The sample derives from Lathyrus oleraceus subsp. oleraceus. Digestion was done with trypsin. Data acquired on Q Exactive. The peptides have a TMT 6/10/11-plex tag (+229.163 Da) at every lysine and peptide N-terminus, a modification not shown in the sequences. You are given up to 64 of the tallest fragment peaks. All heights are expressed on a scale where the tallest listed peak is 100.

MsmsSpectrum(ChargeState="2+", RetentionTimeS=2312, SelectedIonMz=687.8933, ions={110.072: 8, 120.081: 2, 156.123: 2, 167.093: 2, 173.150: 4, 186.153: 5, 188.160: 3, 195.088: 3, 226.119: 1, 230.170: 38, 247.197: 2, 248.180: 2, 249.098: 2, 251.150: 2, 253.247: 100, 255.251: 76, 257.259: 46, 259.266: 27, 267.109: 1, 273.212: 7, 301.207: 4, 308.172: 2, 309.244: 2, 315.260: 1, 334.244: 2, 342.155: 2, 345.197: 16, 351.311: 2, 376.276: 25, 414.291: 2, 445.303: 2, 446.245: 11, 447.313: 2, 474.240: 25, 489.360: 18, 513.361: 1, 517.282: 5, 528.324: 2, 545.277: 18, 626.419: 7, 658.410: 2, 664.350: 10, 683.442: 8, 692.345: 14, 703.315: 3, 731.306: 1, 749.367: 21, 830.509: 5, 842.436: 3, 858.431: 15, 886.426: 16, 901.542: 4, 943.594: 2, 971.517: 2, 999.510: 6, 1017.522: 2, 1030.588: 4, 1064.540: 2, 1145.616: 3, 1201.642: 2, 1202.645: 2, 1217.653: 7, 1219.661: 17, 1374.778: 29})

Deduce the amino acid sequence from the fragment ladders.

Precursor m/z 687.8933, charge 2+, neutral mass 1373.772 Da.

The y-ion series, read from the C-terminus, with a start of 19.018 (water plus a proton):
y1 376.276: +357.258 = K(+229.16)
y2 489.360: +113.084 = L/I
y3 626.419: +137.059 = H
y4 683.442: +57.023 = G
y5 830.509: +147.067 = F
y6 901.542: +71.033 = A
y7 1030.588: +129.046 = E
MH+ - last y ion: 344.19 = D with the terminal +229.16

b ladder from the N-terminus, baseline proton = 1.007:
b1 345.197: +344.190 = D with the terminal +229.16
b2 474.240: +129.043 = E
b3 545.277: +71.037 = A
b4 692.345: +147.068 = F
b5 749.367: +57.022 = G
b6 886.426: +137.059 = H
b7 999.510: +113.084 = L/I
Going from the last b ion to the whole peptide (MH+ minus water): 357.26 = K(+229.16)

The match is the peptide DEAFGHLK. Its calculated mass is 1373.771 Da. The masses do not tell L from I, so that choice is not read from the ladders.

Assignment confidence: 99%
Labelled peaks: {"376.276": "y1", "489.360": "y2", "626.419": "y3", "683.442": "y4", "830.509": "y5", "901.542": "y6", "1030.588": "y7", "345.197": "b1", "474.240": "b2", "545.277": "b3", "692.345": "b4", "749.367": "b5", "886.426": "b6", "999.510": "b7", "446.245": "a2", "517.282": "a3", "664.350": "a4", "858.431": "a6", "971.517": "a7", "1374.778": "precursor", "308.172": "internal GHL", "342.155": "internal FGH", "110.072": "immonium H", "120.081": "immonium F", "230.170": "cleaved tag"}